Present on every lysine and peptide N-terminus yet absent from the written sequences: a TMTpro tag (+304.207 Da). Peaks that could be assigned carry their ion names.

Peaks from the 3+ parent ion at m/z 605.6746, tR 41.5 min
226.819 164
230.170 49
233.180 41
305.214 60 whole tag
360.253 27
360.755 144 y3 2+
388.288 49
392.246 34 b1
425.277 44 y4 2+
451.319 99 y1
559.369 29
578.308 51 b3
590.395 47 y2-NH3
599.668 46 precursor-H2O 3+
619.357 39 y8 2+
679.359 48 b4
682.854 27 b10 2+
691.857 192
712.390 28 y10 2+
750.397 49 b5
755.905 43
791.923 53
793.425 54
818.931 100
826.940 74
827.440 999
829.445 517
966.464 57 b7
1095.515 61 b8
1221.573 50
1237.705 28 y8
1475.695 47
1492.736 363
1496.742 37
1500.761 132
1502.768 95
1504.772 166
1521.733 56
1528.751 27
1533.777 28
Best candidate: SGETASEELRK, probability 99%
Theoretical neutral mass: 1814.0031 Da
Intensity explained: 20%
Bonds covered: 7 of 10
Source protein: Acetyl-coenzyme A synthetase (acsA, Q6MNF1)
Residues: 564-574
Precursor neutral mass: 1814.002 Da
Residues the ladder does not order: G2-E3, S6-E7, L9-R10

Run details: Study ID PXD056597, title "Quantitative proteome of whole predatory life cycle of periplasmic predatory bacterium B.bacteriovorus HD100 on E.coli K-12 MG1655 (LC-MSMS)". This sample is of Bdellovibrio bacteriovorus HD100 origin. Recorded for this sample: strain: HD100 and K-12 MG1655; material: cell pellet; genotype: wild type; medium: Ca/HEPES buffer. Protein digestion was performed with trypsin. Recorded on Orbitrap Fusion Lumos.